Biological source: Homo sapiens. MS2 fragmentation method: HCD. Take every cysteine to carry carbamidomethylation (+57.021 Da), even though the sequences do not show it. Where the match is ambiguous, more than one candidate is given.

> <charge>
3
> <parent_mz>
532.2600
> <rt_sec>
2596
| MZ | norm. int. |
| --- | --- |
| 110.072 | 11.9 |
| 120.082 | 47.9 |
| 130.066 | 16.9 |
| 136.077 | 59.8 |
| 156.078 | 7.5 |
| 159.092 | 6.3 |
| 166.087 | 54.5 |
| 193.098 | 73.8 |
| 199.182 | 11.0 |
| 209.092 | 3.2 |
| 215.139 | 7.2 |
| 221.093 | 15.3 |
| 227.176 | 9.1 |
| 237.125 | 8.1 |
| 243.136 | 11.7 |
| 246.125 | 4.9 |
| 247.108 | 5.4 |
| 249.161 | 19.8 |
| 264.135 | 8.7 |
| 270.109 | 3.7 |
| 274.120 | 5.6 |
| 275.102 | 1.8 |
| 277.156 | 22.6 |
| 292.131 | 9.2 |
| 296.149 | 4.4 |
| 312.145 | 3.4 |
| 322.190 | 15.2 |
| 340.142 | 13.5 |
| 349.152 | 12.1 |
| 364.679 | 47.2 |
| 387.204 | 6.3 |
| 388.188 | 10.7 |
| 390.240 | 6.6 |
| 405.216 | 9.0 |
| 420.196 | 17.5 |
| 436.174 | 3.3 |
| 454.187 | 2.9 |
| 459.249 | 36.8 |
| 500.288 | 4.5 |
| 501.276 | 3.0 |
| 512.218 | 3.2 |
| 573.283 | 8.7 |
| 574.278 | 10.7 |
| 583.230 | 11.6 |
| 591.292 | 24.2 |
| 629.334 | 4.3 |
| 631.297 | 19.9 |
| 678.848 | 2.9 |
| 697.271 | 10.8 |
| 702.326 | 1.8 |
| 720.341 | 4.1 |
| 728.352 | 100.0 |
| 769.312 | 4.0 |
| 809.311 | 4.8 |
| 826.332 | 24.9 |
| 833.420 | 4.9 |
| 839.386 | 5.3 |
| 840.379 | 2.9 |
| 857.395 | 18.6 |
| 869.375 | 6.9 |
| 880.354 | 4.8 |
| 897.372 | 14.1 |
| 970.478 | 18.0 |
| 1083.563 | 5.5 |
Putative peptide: GYQYLLEPGDFRH [90%]
Mods: none; Chemical formula: C74H103N19O21; Precursor error: +0.4 ppm; Bonds covered: 10 of 12; From protein: Beta-crystallin B1 (CRYBB1, P53674); Protein's organism: Homo sapiens; Residues the ladder does not order: G1-Y2, F11-R12
Fragment assignments: 156.078 y1 | 459.249 y3 | 574.278 y4 | 631.297 y5 | 728.352 y6 | 364.679 y6++ | 857.395 y7 | 970.478 y8 | 1083.563 y9 | 221.093 b2 | 349.152 b3 | 512.218 b4 | 839.386 y7-H2O | 420.196 y7-H2O++ | 678.848 y11-H2O++ | 193.098 a2 | 199.182 internal LL-CO | 215.139 internal LE-CO | 227.176 internal LL | 243.136 internal LE | 249.161 internal YL-CO | 264.135 internal YQ-CO | 270.109 internal PGD | 277.156 internal YL | 292.131 internal YQ | 390.240 internal YLL | 405.216 internal QYL | 573.283 internal PGDFR | 110.072 Imm-H | 120.082 Imm-F | 136.077 Imm-Y